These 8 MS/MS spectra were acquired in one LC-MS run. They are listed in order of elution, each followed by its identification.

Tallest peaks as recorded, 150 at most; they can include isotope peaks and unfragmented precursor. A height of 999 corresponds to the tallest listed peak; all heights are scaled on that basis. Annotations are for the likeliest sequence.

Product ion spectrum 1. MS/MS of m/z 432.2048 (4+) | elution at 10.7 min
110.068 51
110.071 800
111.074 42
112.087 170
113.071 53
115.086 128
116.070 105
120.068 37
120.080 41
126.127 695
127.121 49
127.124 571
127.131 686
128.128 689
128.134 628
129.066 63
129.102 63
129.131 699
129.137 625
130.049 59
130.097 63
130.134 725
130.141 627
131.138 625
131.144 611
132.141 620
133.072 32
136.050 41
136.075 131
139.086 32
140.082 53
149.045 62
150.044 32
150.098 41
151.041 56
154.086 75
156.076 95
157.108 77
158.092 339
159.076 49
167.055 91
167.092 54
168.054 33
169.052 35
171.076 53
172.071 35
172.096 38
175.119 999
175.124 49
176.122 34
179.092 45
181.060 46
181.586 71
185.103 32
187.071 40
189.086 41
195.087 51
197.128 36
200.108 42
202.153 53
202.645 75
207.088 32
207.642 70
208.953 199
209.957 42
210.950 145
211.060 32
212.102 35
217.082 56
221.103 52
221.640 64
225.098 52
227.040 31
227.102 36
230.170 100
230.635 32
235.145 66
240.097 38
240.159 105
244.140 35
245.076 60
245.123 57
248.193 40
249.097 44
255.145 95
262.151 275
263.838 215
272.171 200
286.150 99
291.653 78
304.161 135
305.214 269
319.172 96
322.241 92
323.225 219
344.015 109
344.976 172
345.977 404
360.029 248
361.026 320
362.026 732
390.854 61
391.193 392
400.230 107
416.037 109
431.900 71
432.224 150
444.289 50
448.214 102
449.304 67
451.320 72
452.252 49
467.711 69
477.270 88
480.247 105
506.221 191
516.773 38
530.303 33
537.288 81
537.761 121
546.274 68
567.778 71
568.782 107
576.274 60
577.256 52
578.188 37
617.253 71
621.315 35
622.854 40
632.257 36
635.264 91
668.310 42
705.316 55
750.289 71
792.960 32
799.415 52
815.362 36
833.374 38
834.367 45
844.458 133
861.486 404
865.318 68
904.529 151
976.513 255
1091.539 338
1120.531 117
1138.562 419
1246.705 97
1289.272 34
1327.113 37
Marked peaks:
m/z 175.119: y1
m/z 304.161: y2
m/z 391.193: y3
m/z 506.221: y4
m/z 635.264: y5
m/z 750.289: y6
m/z 865.318: y7
m/z 861.486: b4
m/z 976.513: b5
m/z 1091.539: b6
m/z 546.274: b6++
m/z 668.310: b8++
m/z 157.108: y1-H2O
m/z 158.092: y1-NH3
m/z 286.150: y2-H2O
m/z 617.253: y5-H2O
m/z 844.458: b4-NH3
m/z 480.247: b5-NH3++
m/z 537.761: b6-NH3++
m/z 112.087: imm. R-NH3
m/z 305.214: cleaved tag
m/z 126.127: reporter ion
m/z 127.121: reporter ion
m/z 127.124: reporter ion
m/z 127.131: reporter ion
m/z 128.128: reporter ion
m/z 128.134: reporter ion
m/z 129.131: reporter ion
m/z 129.137: reporter ion
m/z 130.134: reporter ion
m/z 130.141: reporter ion
m/z 131.138: reporter ion
m/z 131.144: reporter ion
m/z 132.141: reporter ion
m/z 176.122: y1 iso1
Proposed peptide: [TMTpro]-RREDDDEDSER (confident)
Elemental formula: C60[13C]7H109N21[15N]2O30; Calculated mass: 1724.7886 Da; Error: +0.9 ppm; Residues the ladder does not order: R1-D4

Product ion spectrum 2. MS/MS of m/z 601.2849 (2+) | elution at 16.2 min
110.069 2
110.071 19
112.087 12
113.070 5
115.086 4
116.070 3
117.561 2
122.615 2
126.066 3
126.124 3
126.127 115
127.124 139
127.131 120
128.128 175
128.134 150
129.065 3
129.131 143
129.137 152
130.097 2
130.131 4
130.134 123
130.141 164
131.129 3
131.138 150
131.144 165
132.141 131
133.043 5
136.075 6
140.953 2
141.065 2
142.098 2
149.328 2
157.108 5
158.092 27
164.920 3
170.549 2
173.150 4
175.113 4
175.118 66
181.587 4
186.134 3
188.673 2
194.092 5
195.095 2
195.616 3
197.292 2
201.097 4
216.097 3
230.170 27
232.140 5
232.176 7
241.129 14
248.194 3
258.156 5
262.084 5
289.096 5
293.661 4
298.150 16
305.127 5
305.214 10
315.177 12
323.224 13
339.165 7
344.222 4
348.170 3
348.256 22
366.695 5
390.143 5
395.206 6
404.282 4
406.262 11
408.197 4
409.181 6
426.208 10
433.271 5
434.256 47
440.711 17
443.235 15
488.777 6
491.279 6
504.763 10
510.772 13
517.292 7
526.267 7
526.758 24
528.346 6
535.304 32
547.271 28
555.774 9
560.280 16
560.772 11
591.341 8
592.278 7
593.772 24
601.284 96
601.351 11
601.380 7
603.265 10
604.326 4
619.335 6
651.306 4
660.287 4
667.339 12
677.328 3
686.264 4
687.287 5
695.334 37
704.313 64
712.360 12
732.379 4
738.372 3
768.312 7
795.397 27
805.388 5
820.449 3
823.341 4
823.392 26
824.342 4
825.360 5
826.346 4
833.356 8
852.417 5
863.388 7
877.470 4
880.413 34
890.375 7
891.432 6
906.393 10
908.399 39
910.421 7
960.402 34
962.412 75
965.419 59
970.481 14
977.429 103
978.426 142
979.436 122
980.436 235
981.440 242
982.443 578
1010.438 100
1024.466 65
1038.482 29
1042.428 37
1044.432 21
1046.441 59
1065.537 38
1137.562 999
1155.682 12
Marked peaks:
m/z 175.118: y1
m/z 768.312: y6
m/z 434.256: b1
m/z 535.304: b2
m/z 695.334: b3
m/z 823.392: b4
m/z 880.413: b5
m/z 157.108: y1-H2O
m/z 158.092: y1-NH3
m/z 258.156: y2-CH4SO
m/z 305.127: y2-NH3
m/z 315.177: y3-CH4SO
m/z 443.235: y4-CH4SO
m/z 603.265: y5-CH4SO
m/z 704.313: y6-CH4SO
m/z 517.292: b2-H2O
m/z 677.328: b3-H2O
m/z 805.388: b4-H2O
m/z 863.388: b5-NH3
m/z 406.262: a1
m/z 667.339: a3
m/z 795.397: a4
m/z 852.417: a5
m/z 592.278: precursor-H2O++
m/z 601.284: precursor++
m/z 112.087: imm. R-NH3
m/z 133.043: imm. C(cam)
m/z 305.214: cleaved tag
m/z 126.124: reporter ion
m/z 126.127: reporter ion
m/z 127.124: reporter ion
m/z 127.131: reporter ion
m/z 128.128: reporter ion
m/z 128.134: reporter ion
m/z 129.131: reporter ion
m/z 129.137: reporter ion
m/z 130.131: reporter ion
m/z 130.134: reporter ion
m/z 130.141: reporter ion
m/z 131.138: reporter ion
m/z 131.144: reporter ion
m/z 132.141: reporter ion
Proposed peptide: [TMTpro]-ETC[Carbamidomethyl]QGM[Oxidation]R (fairly confident)
Elemental formula: C40[13C]7H81N13[15N]2O17S2; Calculated mass: 1200.5552 Da; Error: +0.1 ppm; Residues the ladder does not order: none

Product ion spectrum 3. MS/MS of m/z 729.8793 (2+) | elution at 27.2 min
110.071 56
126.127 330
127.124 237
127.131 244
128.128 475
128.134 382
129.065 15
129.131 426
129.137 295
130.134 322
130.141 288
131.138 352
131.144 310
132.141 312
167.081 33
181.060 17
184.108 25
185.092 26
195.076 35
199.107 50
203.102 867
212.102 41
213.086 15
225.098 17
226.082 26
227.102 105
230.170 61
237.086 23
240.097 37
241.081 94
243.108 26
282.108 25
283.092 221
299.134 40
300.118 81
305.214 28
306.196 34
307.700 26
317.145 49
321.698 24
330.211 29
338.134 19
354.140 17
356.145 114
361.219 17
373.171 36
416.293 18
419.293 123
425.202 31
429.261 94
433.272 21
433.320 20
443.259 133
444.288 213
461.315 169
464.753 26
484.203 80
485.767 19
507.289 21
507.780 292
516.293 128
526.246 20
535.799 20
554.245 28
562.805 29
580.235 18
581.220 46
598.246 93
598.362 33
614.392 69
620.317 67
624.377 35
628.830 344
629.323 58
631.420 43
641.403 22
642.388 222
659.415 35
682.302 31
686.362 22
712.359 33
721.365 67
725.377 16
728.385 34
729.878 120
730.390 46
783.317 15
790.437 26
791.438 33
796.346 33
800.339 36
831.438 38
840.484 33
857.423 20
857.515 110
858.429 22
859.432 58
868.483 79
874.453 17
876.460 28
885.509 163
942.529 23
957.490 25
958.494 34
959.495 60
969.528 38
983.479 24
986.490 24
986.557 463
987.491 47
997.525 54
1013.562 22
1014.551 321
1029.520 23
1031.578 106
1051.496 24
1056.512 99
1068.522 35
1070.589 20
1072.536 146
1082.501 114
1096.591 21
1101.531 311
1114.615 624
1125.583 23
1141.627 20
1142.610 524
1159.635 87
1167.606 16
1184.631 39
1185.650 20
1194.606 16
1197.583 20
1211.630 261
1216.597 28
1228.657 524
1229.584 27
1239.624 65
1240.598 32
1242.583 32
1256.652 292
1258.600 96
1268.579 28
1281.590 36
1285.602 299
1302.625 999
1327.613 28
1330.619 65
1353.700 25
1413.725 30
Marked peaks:
m/z 203.102: y2
m/z 317.145: y3
m/z 800.339: y7
m/z 461.315: b1
m/z 659.415: b3
m/z 885.509: b5
m/z 443.259: b5++
m/z 1014.551: b6
m/z 507.780: b6++
m/z 1142.610: b7
m/z 1256.652: b8
m/z 628.830: b8++
m/z 1353.700: b9
m/z 185.092: y2-H2O
m/z 299.134: y3-H2O
m/z 300.118: y3-NH3
m/z 783.317: y7-NH3
m/z 641.403: b3-H2O
m/z 642.388: b3-NH3
m/z 868.483: b5-NH3
m/z 997.525: b6-NH3
m/z 1125.583: b7-NH3
m/z 562.805: b7-H2O++
m/z 1239.624: b8-NH3
m/z 620.317: b8-NH3++
m/z 433.320: a1
m/z 631.420: a3
m/z 857.515: a5
m/z 986.557: a6
m/z 1114.615: a7
m/z 1228.657: a8
m/z 721.365: precursor-NH3++
m/z 729.878: precursor++
m/z 338.134: internal-PEE-H2O
m/z 356.145: internal-PEE
m/z 425.202: internal-PTPE
m/z 484.203: internal-PEEQ
m/z 554.245: internal-PTPEE
m/z 598.246: internal-PEEQN
m/z 682.302: internal-PTPEEQ
m/z 305.214: cleaved tag
m/z 126.127: reporter ion
m/z 127.124: reporter ion
m/z 127.131: reporter ion
m/z 128.128: reporter ion
m/z 128.134: reporter ion
m/z 129.131: reporter ion
m/z 129.137: reporter ion
m/z 130.134: reporter ion
m/z 130.141: reporter ion
m/z 131.138: reporter ion
m/z 131.144: reporter ion
m/z 132.141: reporter ion
Proposed peptide: [TMTpro]-RPTPEEQNPS (confident)
Elemental formula: C55[13C]7H100N16[15N]2O22; Calculated mass: 1457.7435 Da; Error: +0.4 ppm; Residues the ladder does not order: P2-T3, P4-E5

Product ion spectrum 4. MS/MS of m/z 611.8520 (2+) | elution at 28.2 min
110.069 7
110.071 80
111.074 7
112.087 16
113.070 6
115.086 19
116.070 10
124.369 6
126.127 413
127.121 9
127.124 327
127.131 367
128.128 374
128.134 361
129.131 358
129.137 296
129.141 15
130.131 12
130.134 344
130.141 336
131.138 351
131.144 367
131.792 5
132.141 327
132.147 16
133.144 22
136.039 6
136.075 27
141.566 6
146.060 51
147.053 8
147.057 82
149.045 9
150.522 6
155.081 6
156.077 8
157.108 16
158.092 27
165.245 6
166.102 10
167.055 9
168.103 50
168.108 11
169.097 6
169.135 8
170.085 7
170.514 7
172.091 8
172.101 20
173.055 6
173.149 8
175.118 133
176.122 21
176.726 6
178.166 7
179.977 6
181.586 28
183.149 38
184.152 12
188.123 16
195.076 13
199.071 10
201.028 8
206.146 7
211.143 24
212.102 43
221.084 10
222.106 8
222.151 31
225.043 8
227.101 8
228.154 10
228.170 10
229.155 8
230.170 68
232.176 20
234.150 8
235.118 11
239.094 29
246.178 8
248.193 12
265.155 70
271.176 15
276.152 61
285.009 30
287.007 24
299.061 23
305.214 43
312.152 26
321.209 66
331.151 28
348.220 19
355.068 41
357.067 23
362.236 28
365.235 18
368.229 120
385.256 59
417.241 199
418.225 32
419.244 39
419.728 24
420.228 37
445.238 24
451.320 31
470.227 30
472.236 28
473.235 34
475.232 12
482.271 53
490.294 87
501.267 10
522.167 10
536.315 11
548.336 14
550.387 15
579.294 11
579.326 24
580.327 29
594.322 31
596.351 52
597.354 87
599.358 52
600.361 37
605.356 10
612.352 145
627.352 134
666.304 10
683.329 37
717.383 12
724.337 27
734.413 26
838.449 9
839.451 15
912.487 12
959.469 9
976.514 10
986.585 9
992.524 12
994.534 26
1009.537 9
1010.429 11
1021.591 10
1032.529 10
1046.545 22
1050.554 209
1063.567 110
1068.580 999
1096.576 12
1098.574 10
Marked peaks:
m/z 175.118: y1
m/z 385.256: y3
m/z 596.351: y5
m/z 362.236: b1
m/z 490.294: b2
m/z 627.352: b3
m/z 838.449: b5
m/z 419.728: b5++
m/z 157.108: y1-H2O
m/z 158.092: y1-NH3
m/z 271.176: y2-NH3
m/z 368.229: y3-NH3
m/z 482.271: y4-NH3
m/z 579.326: y5-NH3
m/z 599.358: a3
m/z 110.071: imm. H
m/z 112.087: imm. R-NH3
m/z 305.214: cleaved tag
m/z 126.127: reporter ion
m/z 127.121: reporter ion
m/z 127.124: reporter ion
m/z 127.131: reporter ion
m/z 128.128: reporter ion
m/z 128.134: reporter ion
m/z 129.131: reporter ion
m/z 129.137: reporter ion
m/z 129.141: reporter ion
m/z 130.131: reporter ion
m/z 130.134: reporter ion
m/z 130.141: reporter ion
m/z 131.138: reporter ion
m/z 131.144: reporter ion
m/z 132.141: reporter ion
m/z 132.147: reporter ion
m/z 133.144: reporter ion
m/z 111.074: imm. H iso1
m/z 176.122: y1 iso1
m/z 600.361: a3 iso1
Proposed peptide: [TMTpro]-GQHPNPLR (fairly confident)
Elemental formula: C47[13C]7H88N16[15N]2O14; Calculated mass: 1221.6903 Da; Error: -0.7 ppm; Residues the ladder does not order: P4-N5, P6-L7

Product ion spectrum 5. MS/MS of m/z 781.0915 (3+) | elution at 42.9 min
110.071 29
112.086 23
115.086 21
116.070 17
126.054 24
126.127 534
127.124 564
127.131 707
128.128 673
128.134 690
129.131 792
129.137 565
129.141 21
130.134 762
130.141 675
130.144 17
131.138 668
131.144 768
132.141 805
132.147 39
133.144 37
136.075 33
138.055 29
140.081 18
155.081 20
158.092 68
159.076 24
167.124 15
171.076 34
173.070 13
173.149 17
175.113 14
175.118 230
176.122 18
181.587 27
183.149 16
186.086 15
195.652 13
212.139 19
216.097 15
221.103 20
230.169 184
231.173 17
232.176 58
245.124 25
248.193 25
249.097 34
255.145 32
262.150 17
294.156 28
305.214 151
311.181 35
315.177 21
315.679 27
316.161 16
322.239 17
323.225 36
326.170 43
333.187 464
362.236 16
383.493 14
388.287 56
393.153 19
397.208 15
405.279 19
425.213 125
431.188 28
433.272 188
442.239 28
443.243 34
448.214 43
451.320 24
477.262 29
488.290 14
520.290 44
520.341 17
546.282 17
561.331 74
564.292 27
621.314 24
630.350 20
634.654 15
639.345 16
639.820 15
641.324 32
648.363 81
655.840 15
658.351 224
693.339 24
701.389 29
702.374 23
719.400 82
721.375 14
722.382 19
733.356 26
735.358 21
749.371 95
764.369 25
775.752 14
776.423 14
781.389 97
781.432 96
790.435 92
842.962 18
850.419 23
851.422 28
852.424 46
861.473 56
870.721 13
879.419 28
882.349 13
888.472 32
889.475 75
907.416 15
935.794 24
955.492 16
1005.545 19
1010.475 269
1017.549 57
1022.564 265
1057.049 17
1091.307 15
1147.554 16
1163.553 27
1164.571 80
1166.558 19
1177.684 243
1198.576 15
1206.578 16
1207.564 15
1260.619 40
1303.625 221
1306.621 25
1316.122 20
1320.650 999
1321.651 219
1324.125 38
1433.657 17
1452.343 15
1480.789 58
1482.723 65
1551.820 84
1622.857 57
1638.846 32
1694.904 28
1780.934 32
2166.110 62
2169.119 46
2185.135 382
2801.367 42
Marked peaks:
m/z 175.118: y1
m/z 262.150: y2
m/z 333.187: y3
m/z 448.214: y4
m/z 658.351: y6
m/z 1177.684: y8
m/z 1480.789: y11
m/z 1551.820: y12
m/z 776.423: y12++
m/z 1622.857: y13
m/z 433.272: b1
m/z 561.331: b2
m/z 648.363: b3
m/z 719.400: b4
m/z 790.435: b5
m/z 861.473: b6
m/z 1164.571: b9
m/z 158.092: y1-NH3
m/z 245.124: y2-NH3
m/z 315.177: y3-H2O
m/z 316.161: y3-NH3
m/z 431.188: y4-NH3
m/z 216.097: y4-NH3++
m/z 641.324: y6-NH3
m/z 630.350: b3-H2O
m/z 701.389: b4-H2O
m/z 702.374: b4-NH3
m/z 1147.554: b9-NH3
m/z 405.279: a1
m/z 326.170: internal-PID
m/z 397.208: internal-PIDA
m/z 112.086: imm. R-NH3
m/z 305.214: cleaved tag
m/z 126.127: reporter ion
m/z 127.124: reporter ion
m/z 127.131: reporter ion
m/z 128.128: reporter ion
m/z 128.134: reporter ion
m/z 129.131: reporter ion
m/z 129.137: reporter ion
m/z 129.141: reporter ion
m/z 130.134: reporter ion
m/z 130.141: reporter ion
m/z 130.144: reporter ion
m/z 131.138: reporter ion
m/z 131.144: reporter ion
m/z 132.141: reporter ion
m/z 132.147: reporter ion
m/z 133.144: reporter ion
m/z 176.122: y1 iso1
Proposed peptide: [TMTpro]-QQSAAASTDSK[TMTpro]PIDASR (confident)
Elemental formula: C85[13C]14H167N25[15N]4O35; Calculated mass: 2340.2530 Da; Error: -0.2 ppm; Residues the ladder does not order: S7-D9, S10-K11, P12-I13

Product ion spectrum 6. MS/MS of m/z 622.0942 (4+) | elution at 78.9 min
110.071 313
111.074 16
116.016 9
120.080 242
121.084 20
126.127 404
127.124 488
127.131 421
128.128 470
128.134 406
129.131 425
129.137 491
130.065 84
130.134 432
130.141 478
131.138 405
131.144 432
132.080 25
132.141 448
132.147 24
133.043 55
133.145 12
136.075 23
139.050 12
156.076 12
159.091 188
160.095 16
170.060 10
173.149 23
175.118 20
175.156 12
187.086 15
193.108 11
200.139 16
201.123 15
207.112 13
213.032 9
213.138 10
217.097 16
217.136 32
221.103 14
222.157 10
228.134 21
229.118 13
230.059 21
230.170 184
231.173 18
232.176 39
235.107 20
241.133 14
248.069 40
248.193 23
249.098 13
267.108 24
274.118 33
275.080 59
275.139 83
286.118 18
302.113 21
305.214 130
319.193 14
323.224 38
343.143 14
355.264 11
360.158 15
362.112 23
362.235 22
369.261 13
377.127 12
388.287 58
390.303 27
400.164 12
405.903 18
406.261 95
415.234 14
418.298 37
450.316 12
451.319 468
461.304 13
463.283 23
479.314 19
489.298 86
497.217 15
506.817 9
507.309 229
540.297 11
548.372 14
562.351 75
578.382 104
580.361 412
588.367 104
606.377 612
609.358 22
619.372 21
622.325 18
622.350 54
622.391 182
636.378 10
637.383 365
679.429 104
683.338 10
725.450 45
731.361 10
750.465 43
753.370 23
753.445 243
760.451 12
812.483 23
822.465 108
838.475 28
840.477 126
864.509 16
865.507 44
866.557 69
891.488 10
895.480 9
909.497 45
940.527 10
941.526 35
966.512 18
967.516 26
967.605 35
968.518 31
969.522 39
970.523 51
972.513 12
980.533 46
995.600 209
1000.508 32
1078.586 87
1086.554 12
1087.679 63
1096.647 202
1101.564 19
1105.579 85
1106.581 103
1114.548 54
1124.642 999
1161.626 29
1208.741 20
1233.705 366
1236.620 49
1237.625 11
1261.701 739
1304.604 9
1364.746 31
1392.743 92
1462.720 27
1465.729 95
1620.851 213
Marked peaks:
m/z 451.319: y1
m/z 580.361: y2
m/z 679.429: y3
m/z 865.507: y4
m/z 980.533: y5
m/z 369.261: b1++
m/z 866.557: b2
m/z 995.600: b3
m/z 1124.642: b4
m/z 1261.701: b5
m/z 1392.743: b6
m/z 1620.851: b8
m/z 562.351: y2-H2O
m/z 489.298: b3-H2O++
m/z 967.605: a3
m/z 1096.647: a4
m/z 1233.705: a5
m/z 1364.746: a6
m/z 201.123: internal-ID-CO
m/z 229.118: internal-ID
m/z 249.098: internal-EH-H2O
m/z 267.108: internal-EH
m/z 274.118: internal-DW-CO
m/z 302.113: internal-DW
m/z 360.158: internal-MID
m/z 497.217: internal-HMID
m/z 110.071: imm. H
m/z 159.091: imm. W
m/z 305.214: cleaved tag
m/z 126.127: reporter ion
m/z 127.124: reporter ion
m/z 127.131: reporter ion
m/z 128.128: reporter ion
m/z 128.134: reporter ion
m/z 129.131: reporter ion
m/z 129.137: reporter ion
m/z 130.134: reporter ion
m/z 130.141: reporter ion
m/z 131.138: reporter ion
m/z 131.144: reporter ion
m/z 132.141: reporter ion
m/z 132.147: reporter ion
m/z 133.145: reporter ion
m/z 111.074: imm. H iso1
m/z 160.095: imm. W iso1
Proposed peptide: [TMTpro]-K[TMTpro]EEEHMIDWVEK[TMTpro] (confident)
Elemental formula: C93[13C]21H180N20[15N]6O32S; Calculated mass: 2484.3504 Da; Error: -1.1 ppm; Residues the ladder does not order: none

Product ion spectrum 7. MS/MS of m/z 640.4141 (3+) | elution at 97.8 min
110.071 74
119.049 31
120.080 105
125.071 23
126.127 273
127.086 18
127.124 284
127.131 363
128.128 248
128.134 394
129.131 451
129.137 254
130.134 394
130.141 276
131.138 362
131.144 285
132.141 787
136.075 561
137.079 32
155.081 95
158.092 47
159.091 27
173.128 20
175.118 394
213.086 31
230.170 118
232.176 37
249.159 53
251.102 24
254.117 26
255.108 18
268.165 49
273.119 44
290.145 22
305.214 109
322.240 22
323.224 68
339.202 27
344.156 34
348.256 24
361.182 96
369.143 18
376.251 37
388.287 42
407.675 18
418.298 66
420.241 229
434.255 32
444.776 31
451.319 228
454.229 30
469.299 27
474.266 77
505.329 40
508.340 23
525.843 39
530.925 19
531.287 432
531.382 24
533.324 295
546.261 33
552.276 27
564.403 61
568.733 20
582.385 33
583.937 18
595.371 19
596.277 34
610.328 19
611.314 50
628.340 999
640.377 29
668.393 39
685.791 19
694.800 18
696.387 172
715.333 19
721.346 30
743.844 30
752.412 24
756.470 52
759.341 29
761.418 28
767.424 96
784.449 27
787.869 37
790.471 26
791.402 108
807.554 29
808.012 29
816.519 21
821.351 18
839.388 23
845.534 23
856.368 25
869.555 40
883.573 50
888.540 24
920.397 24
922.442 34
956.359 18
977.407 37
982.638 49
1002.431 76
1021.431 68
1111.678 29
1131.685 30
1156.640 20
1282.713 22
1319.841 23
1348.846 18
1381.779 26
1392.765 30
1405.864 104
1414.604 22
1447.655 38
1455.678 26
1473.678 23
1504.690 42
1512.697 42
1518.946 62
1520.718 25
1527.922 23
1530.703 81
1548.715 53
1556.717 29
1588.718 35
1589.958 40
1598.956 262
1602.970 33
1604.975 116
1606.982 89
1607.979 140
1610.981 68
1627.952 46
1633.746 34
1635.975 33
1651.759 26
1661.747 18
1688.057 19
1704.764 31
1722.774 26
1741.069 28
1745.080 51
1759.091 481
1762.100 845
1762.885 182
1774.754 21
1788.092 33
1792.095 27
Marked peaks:
m/z 175.118: y1
m/z 756.470: y7
m/z 869.555: y8
m/z 982.638: y9
m/z 1111.678: y10
m/z 376.251: b1
m/z 469.299: b3++
m/z 525.843: b4++
m/z 582.385: b5++
m/z 1348.846: b7
m/z 1405.864: b8
m/z 1518.946: b9
m/z 816.519: b10++
m/z 158.092: y1-NH3
m/z 808.012: b10-NH3++
m/z 348.256: a1
m/z 305.214: cleaved tag
m/z 126.127: reporter ion
m/z 127.124: reporter ion
m/z 127.131: reporter ion
m/z 128.128: reporter ion
m/z 128.134: reporter ion
m/z 129.131: reporter ion
m/z 129.137: reporter ion
m/z 130.134: reporter ion
m/z 130.141: reporter ion
m/z 131.138: reporter ion
m/z 131.144: reporter ion
m/z 132.141: reporter ion
Proposed peptide: [TMTpro]-AK[TMTpro]ELLGQGLLLR (fairly confident)
Elemental formula: C75[13C]14H157N19[15N]4O22; Calculated mass: 1918.2225 Da; Error: -1.0 ppm; Residues the ladder does not order: G6-Q7

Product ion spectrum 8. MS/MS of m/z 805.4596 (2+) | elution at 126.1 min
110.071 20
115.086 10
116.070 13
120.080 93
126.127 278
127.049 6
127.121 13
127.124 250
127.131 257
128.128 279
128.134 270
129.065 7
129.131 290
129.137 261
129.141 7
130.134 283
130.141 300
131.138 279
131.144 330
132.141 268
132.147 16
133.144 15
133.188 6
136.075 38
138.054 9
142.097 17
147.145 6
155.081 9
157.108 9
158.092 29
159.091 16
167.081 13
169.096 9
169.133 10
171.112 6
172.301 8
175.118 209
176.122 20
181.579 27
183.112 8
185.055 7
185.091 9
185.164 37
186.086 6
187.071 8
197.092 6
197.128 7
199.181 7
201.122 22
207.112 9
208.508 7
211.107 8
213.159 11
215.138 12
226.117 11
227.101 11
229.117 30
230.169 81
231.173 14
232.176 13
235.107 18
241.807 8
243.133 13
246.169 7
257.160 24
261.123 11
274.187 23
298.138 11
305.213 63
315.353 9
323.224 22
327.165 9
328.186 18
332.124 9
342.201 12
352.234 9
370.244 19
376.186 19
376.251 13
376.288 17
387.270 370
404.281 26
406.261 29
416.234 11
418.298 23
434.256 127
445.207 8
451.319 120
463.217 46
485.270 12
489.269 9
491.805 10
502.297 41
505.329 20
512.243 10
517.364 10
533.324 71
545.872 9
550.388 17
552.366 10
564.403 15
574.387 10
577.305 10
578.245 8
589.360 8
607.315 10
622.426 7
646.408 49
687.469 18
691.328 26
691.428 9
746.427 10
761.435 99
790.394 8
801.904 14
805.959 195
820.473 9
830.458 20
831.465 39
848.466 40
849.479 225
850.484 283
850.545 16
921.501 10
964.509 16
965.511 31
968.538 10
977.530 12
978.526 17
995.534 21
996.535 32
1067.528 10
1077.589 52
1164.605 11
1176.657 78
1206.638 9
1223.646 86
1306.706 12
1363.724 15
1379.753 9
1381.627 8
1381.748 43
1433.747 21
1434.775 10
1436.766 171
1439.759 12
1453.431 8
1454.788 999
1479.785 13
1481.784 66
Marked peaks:
m/z 175.118: y1
m/z 274.187: y2
m/z 387.270: y3
m/z 502.297: y4
m/z 849.479: y7
m/z 964.509: y8
m/z 1077.589: y9
m/z 1176.657: y10
m/z 434.256: b1
m/z 533.324: b2
m/z 646.408: b3
m/z 761.435: b4
m/z 848.466: b5
m/z 995.534: b6
m/z 1223.646: b8
m/z 157.108: y1-H2O
m/z 158.092: y1-NH3
m/z 257.160: y2-NH3
m/z 370.244: y3-NH3
m/z 485.270: y4-NH3
m/z 831.465: y7-H2O
m/z 830.458: b5-H2O
m/z 977.530: b6-H2O
m/z 406.261: a1
m/z 505.329: a2
m/z 820.473: a5
m/z 185.164: internal-VL-CO
m/z 201.122: internal-LD-CO
m/z 207.112: internal-SF-CO
m/z 213.159: internal-VL
m/z 229.117: internal-LD
m/z 235.107: internal-SF
m/z 328.186: internal-VLD
m/z 342.201: internal-LDL
m/z 376.186: internal-FLD
m/z 463.217: internal-LDSF
m/z 489.269: internal-FLDL
m/z 120.080: imm. F
m/z 305.213: cleaved tag
m/z 126.127: reporter ion
m/z 127.121: reporter ion
m/z 127.124: reporter ion
m/z 127.131: reporter ion
m/z 128.128: reporter ion
m/z 128.134: reporter ion
m/z 129.131: reporter ion
m/z 129.137: reporter ion
m/z 129.141: reporter ion
m/z 130.134: reporter ion
m/z 130.141: reporter ion
m/z 131.138: reporter ion
m/z 131.144: reporter ion
m/z 132.141: reporter ion
m/z 132.147: reporter ion
m/z 133.144: reporter ion
m/z 176.122: y1 iso1
Proposed peptide: [TMTpro]-EVLDSFLDLVR (confident)
Elemental formula: C67[13C]7H121N15[15N]2O22; Calculated mass: 1608.9048 Da; Error: -0.1 ppm; Residues the ladder does not order: none

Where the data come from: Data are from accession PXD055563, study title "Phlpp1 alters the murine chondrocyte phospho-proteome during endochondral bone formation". Sample: Mus musculus. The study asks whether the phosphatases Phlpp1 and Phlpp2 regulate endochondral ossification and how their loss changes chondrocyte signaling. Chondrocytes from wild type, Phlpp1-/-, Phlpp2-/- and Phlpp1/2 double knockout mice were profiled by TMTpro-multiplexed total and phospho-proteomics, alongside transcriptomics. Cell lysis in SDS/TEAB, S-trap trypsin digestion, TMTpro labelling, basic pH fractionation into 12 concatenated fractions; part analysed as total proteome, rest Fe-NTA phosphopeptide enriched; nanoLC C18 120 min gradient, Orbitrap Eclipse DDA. Experimental condition: material: chondrocytes; extract: total protein (unenriched); fraction: 11. Digestion: trypsin.